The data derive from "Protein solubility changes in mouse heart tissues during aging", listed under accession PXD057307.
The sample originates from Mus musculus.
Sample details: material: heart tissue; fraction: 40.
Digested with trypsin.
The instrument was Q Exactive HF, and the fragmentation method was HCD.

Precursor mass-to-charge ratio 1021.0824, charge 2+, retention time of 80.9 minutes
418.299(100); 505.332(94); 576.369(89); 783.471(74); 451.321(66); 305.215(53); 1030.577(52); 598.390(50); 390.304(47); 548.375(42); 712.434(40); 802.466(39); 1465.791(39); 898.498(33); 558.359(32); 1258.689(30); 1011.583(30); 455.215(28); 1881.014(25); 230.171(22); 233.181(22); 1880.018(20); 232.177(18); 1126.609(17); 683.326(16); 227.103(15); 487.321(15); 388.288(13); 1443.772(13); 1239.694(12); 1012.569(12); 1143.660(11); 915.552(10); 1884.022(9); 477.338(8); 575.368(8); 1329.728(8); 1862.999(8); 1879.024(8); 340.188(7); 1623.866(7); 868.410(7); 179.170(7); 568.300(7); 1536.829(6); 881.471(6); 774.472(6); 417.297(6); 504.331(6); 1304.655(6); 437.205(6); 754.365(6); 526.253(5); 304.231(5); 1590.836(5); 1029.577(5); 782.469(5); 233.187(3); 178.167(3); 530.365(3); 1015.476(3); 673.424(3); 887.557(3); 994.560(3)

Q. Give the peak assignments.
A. 451.321 y1, 598.390 y2, 712.434 y3, 783.471 y4, 898.498 y5, 1011.583 y6, 1126.609 y7, 1239.694 y8, 1465.791 y10, 1536.829 y11, 1623.866 y12, 418.299 b1, 505.332 b2, 576.369 b3, 673.424 b4, 802.466 b5, 915.552 b6, 1030.577 b7, 1143.660 b8, 1258.689 b9, 1329.728 b10, 1443.772 b11, 1590.836 b12, 881.471 y5-NH3, 994.560 y6-NH3, 487.321 b2-H2O, 558.359 b3-H2O, 390.304 a1, 477.338 a2, 548.375 a3, 774.472 a5, 887.557 a6, 1012.569 parent-NH3²⁺, 227.103 int(PE), 340.188 int(PEL), 455.215 int(PELD), 568.300 int(PELDI), 683.326 int(PELDID), 305.215 whole tag

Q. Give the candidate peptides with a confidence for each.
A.
1. (tmtpro)-LSAPELDIDANFK(tmtpro): 99%

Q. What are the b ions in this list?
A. b1, b2, b3, b4, b5, b6, b7, b8, b9, b10, b11 and b12.

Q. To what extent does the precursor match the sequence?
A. Computed m/z 1021.0767, giving +5.6 ppm error.